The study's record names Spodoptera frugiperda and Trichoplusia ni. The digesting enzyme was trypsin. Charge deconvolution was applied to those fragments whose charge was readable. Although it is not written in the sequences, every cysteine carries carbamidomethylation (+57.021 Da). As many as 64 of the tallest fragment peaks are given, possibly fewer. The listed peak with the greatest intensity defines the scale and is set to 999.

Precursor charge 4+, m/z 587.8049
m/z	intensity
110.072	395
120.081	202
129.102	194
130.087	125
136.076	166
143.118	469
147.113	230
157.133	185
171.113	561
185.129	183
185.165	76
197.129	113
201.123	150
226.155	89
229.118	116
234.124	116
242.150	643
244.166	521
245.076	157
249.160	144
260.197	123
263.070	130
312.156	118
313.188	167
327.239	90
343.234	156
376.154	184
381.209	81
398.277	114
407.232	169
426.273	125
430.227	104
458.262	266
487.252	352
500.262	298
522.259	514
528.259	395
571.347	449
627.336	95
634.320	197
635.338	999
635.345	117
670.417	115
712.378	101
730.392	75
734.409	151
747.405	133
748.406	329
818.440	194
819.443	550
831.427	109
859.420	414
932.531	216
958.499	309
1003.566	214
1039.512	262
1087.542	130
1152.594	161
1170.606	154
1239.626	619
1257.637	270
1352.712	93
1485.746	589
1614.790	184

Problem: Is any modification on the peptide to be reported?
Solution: Affirmative: oxidation on M18.

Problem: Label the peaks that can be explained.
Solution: 147.113 [y1 +K] | 260.197 [y2 +L] | 407.232 [y3 +M(+15.99)] | 522.259 [y4 +D] | 635.345 [y5 +L] | 734.409 [y6 +V] | 528.259 [b4] | 859.420 [b7 +PPH] | 1170.606 [b10 +PTL] | 1257.637 [b11 +S] | 1485.746 [b13 +ID] | 1614.790 [b14 +E] | 129.102 [y1-18] | 130.087 [y1-17] | 343.234 [y3-64] | 458.262 [y4-64] | 571.347 [y5-64] | 670.417 [y6-64] | 1039.512 [b9-18] | 1152.594 [b10-18] | 1239.626 [b11-18] | 1352.712 [b12-18] | 249.160 [a2] | 500.262 [a4] | 831.427 [a7] | 376.154 [int. LDM(+15.99)] | 627.336 [int. PTLSID] | 110.072 [Imm-H] | 136.076 [Imm-Y]

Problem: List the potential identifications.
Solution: IYNHPPHPTLSIDEVLDM(+15.99)LK, probability 99%

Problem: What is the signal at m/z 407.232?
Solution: m/z 407.232 is identified as y3, representing the last 3 residues (MLK), charge 1+.

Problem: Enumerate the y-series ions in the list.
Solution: y1, y2, y3, y4, y5 and y6.